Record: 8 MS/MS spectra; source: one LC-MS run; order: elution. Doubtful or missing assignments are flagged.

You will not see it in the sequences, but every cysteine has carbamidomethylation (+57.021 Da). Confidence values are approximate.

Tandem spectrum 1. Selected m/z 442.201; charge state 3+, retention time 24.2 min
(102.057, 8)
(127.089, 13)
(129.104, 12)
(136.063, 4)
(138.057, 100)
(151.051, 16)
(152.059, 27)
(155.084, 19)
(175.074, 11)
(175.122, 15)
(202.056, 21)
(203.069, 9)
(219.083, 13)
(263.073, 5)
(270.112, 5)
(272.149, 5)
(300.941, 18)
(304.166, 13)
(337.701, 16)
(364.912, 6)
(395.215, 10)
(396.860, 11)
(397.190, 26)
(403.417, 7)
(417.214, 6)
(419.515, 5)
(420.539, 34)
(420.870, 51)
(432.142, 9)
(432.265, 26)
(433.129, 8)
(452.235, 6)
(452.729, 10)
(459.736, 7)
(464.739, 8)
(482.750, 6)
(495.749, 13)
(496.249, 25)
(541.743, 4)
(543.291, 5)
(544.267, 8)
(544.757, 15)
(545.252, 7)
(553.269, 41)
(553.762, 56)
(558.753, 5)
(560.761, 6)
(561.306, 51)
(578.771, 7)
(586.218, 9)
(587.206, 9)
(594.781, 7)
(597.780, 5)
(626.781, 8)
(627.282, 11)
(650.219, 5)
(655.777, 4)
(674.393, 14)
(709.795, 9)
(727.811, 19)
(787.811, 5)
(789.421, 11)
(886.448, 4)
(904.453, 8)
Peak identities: 102.06 (imm(E)); 155.08 (b2-CH4SO); 175.12 (y1); 219.08 (b2); 270.11 (b3-CH4SO); 272.15 (y4-H2O 2+); 304.17 (y2); 337.70 (y5 2+); 395.22 (y6 2+); 420.87 (parent-CH4SO 3+); 432.27 (y3); 433.13 (internal-DSN(+0.98)D); 452.73 (y7 2+); 496.25 (y8 2+); 544.76 (y9-H2O 2+); 545.25 (y9-NH3 2+); 553.76 (y9 2+); 561.31 (y4); 587.21 (b6-CH4SO); 627.28 (y10 2+); 674.39 (y5); 789.42 (y6); 886.45 (y7-H2O); 904.45 (y7)
Candidate sequences:
  AM(+15.99)DSN(+0.98)DIEKER - very high
Modified residues: oxidation on M2 and deamidation on N5 | Precursor neutral mass: 1323.581 Da

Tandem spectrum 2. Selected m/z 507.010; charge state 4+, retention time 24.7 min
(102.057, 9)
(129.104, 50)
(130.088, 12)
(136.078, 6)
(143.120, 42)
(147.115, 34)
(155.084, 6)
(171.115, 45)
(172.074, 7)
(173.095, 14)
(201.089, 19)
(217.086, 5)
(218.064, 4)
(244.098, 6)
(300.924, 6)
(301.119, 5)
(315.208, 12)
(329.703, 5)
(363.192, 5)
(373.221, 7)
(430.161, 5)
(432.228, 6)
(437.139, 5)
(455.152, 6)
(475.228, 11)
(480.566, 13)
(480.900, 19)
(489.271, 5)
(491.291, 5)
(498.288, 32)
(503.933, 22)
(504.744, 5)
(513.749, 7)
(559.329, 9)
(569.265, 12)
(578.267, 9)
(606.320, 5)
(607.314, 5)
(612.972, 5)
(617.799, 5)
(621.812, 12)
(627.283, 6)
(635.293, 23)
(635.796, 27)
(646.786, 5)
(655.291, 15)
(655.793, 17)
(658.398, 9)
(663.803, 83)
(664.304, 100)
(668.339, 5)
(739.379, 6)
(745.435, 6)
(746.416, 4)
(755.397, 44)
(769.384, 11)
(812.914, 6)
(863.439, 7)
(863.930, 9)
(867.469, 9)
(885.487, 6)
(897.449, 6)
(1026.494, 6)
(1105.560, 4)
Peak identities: 102.06 (imm(E)); 129.10 (y1-H2O); 130.09 (y1-NH3); 143.12 (a2); 147.12 (y1); 171.12 (b2); 315.21 (y3); 329.70 (y7 2+); 373.22 (y8 2+); 503.93 (y16 3+); 621.81 (y13 2+); 658.40 (y7); 745.44 (y8); 755.40 (y16 2+); 812.91 (y17 2+); 863.44 (y18 2+); 1105.56 (y12)
Candidate sequences:
  VAETDPGIHGDTSSGGTKPAK - moderate
Precursor neutral mass: 2024.011 Da

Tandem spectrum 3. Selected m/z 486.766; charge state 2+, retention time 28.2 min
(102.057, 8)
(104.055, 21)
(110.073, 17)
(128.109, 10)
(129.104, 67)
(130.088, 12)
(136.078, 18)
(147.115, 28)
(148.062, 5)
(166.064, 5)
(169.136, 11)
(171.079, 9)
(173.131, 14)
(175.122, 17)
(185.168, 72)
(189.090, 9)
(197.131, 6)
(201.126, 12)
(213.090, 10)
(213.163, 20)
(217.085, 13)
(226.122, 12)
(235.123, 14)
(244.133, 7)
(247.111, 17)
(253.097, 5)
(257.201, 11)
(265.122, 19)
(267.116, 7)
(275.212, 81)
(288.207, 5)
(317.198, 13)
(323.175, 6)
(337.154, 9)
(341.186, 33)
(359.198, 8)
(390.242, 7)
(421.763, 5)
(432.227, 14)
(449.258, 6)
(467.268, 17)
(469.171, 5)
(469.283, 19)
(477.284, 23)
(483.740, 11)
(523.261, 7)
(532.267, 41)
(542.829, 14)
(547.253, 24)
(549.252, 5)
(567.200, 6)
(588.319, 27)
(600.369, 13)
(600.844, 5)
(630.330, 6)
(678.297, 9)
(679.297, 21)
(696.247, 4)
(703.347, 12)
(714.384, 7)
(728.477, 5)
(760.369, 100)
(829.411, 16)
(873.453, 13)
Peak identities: 102.06 (imm(E)); 175.12 (y1); 185.17 (a2); 213.16 (b2); 588.32 (y5); 703.35 (y6); 760.37 (y7); 873.45 (y8)
Candidate sequences:
  VLGN(+0.98)GQVER - very high
Modified residues: deamidation on N4 | Precursor neutral mass: 971.517 Da

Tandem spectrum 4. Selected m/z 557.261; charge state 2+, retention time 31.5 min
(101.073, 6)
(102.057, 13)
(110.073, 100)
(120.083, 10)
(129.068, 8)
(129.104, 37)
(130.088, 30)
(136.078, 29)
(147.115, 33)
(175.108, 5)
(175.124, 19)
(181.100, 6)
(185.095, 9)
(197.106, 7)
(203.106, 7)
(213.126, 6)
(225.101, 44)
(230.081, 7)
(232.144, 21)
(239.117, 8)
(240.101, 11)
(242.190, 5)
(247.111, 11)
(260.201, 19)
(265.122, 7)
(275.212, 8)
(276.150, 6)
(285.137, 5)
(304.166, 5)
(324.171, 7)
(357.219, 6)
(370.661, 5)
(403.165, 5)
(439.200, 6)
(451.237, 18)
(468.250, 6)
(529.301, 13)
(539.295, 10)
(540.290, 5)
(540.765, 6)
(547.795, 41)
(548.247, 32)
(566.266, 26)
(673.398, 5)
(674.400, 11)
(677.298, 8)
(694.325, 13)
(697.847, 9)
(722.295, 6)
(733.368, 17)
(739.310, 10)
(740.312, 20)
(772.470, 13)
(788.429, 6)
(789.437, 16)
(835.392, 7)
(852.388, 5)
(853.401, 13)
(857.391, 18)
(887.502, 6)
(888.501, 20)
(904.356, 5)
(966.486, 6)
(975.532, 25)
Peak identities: 101.07 (a1); 102.06 (imm(E)); 120.08 (imm(F)); 136.08 (imm(Y)); 175.12 (y1); 239.12 (b2-H2O); 240.10 (b2-NH3); 304.17 (y2); 403.17 (b3-NH3); 451.24 (y3); 566.27 (y4); 677.30 (y5-NH3); 694.33 (y5); 857.39 (y6)
Candidate sequences:
  QQYQN(+0.98)FER - very high
Modified residues: deamidation on N5 | Precursor neutral mass: 1112.507 Da

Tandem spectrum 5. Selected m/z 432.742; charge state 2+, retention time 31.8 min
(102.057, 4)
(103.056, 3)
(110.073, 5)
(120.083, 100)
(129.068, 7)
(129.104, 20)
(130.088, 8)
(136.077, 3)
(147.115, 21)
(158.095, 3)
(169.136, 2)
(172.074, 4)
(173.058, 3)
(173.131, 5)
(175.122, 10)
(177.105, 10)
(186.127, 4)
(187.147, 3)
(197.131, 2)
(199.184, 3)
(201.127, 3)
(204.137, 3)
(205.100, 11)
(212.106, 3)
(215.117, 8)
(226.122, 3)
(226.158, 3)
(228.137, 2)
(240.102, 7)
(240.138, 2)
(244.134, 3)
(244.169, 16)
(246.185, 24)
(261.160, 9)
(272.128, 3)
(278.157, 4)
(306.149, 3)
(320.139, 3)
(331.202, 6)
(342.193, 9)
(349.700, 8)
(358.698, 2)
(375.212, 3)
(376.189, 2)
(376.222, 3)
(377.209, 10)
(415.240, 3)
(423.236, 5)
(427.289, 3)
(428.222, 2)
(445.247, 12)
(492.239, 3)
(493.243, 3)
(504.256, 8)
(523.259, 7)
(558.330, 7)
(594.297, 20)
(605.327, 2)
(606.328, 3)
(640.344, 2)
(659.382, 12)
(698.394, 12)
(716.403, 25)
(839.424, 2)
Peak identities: 120.08 (imm(F)); 129.10 (y1-H2O); 130.09 (y1-NH3); 147.12 (y1); 177.11 (a2); 205.10 (b2); 226.16 (y2-H2O); 228.14 (internal-IN); 244.17 (y2); 278.16 (a3); 306.15 (b3); 331.20 (y3); 349.70 (y7-H2O 2+); 423.24 (parent-H2O 2+); 428.22 (y4-NH3); 445.25 (y4); 558.33 (y5); 659.38 (y6); 698.39 (y7-H2O); 716.40 (y7)
Candidate sequences:
  FGTINSPK via the M+1 peak - very high
Modified residues: none | Precursor neutral mass: 863.469 Da (M+1 peak)

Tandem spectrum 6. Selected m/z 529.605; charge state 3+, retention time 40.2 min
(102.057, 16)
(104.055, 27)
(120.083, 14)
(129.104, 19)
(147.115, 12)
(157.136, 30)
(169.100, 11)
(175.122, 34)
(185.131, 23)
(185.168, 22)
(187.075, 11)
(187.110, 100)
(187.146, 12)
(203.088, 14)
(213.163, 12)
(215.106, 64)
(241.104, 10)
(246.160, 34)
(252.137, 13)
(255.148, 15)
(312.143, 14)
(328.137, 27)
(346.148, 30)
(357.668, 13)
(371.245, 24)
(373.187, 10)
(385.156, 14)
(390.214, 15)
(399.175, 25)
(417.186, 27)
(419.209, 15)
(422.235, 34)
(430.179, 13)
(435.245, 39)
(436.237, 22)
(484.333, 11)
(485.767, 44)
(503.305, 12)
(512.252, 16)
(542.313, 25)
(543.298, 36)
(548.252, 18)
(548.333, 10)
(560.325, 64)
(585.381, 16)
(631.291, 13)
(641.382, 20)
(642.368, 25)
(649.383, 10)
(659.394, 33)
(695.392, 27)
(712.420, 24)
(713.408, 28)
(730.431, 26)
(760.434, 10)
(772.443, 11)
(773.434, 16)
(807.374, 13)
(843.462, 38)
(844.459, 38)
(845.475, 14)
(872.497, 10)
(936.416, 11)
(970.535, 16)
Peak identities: 102.06 (imm(E)); 104.06 (imm(M)); 120.08 (imm(F)); 175.12 (y1); 371.25 (y3-CH4SO); 419.21 (b3); 435.25 (y3); 484.33 (y4-CH4SO); 548.25 (b4); 548.33 (y4); 585.38 (y5-CH4SO); 631.29 (b5-H2O); 649.38 (y5); 807.37 (b7); 872.50 (y8-CH4SO); 936.42 (b8)
Candidate sequences:
  RFDETTGETILM(+15.99)R via the M+2 peak - high
Modified residues: oxidation on M12 | Precursor neutral mass: 1585.793 Da (M+2 peak)

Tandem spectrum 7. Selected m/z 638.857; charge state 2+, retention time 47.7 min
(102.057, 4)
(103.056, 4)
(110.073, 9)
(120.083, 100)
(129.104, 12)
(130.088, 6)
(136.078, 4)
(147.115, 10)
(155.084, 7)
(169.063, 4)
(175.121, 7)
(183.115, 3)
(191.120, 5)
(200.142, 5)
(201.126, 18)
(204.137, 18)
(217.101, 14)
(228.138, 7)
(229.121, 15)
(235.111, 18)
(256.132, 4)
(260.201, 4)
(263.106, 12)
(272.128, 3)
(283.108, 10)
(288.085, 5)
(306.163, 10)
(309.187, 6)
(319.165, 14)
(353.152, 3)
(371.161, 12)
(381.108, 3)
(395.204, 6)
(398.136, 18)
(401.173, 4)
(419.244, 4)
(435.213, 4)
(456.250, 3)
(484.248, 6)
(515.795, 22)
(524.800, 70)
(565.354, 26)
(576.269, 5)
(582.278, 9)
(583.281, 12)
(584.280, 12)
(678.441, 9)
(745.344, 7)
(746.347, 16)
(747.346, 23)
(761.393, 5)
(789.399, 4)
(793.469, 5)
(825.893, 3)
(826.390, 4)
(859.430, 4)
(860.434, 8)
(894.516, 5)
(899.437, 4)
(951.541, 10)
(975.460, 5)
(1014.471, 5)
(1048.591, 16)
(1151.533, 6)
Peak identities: 102.06 (imm(E)); 110.07 (imm(H)); 129.10 (y1-H2O); 130.09 (y1-NH3); 147.12 (y1); 201.13 (a2); 229.12 (b2); 256.13 (internal-PGT); 260.20 (y2); 306.16 (internal-PAH); 371.16 (internal-PGTD); 419.24 (internal-IPAH); 456.25 (a5); 484.25 (b5); 515.80 (y10-H2O 2+); 524.80 (y10 2+); 565.35 (y5); 678.44 (y6); 793.47 (y7); 894.52 (y8); 951.54 (y9); 1048.59 (y10)
Candidate sequences:
  VEPGTDIPAHIK - very high
Modified residues: none | Precursor neutral mass: 1275.699 Da

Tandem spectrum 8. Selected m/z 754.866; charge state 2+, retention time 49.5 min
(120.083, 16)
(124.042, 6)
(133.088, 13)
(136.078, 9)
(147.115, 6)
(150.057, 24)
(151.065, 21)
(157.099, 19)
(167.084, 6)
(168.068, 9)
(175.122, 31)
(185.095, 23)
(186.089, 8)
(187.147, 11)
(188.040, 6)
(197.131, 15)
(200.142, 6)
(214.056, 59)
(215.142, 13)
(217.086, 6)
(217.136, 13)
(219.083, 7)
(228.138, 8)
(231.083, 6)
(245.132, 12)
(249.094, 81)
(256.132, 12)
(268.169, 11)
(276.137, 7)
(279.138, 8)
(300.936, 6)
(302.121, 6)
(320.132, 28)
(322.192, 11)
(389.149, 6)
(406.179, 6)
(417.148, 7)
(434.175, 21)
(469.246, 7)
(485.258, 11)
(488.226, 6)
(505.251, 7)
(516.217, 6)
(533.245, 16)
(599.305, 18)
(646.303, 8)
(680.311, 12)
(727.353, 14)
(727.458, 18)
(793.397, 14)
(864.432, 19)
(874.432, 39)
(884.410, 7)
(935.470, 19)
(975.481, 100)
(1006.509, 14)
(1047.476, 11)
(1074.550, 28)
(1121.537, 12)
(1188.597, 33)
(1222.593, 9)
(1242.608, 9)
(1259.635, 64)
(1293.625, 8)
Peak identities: 120.08 (imm(F)); 136.08 (imm(Y)); 175.12 (y1); 185.10 (b2-CH4SO); 186.09 (internal-AN); 219.08 (internal-M(+15.99)A); 231.08 (b2-H2O); 249.09 (b2); 256.13 (b3-CH4SO); 276.14 (internal-FQ); 302.12 (b3-H2O); 320.13 (b3); 322.19 (y2); 406.18 (a4); 417.15 (b4-NH3); 434.18 (b4); 469.25 (b5-CH4SO); 485.26 (y3); 505.25 (a5); 516.22 (b5-NH3); 533.25 (b5); 599.31 (y4); 874.43 (y6); 975.48 (y7); 1074.55 (y8); 1188.60 (y9); 1242.61 (y10-NH3); 1259.64 (y10)
Candidate sequences:
  TM(+15.99)ANVTFQNYFR via the M+1 peak - very high
Modified residues: oxidation on M2 | Precursor neutral mass: 1507.717 Da (M+1 peak)

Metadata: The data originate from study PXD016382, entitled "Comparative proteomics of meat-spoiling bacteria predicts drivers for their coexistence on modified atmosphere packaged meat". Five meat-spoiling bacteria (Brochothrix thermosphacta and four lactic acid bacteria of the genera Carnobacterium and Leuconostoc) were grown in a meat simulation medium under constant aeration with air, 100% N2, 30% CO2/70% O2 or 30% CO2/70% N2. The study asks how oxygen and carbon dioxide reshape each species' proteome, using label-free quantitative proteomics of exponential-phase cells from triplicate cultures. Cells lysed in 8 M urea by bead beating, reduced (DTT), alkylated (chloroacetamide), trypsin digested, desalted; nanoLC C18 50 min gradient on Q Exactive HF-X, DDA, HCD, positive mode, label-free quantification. The sample: material: bacterial cells; medium: meat simulation medium; time: exponential growth phase. Protease: trypsin. Spectra from Q Exactive HF-X, fragmentation method HCD.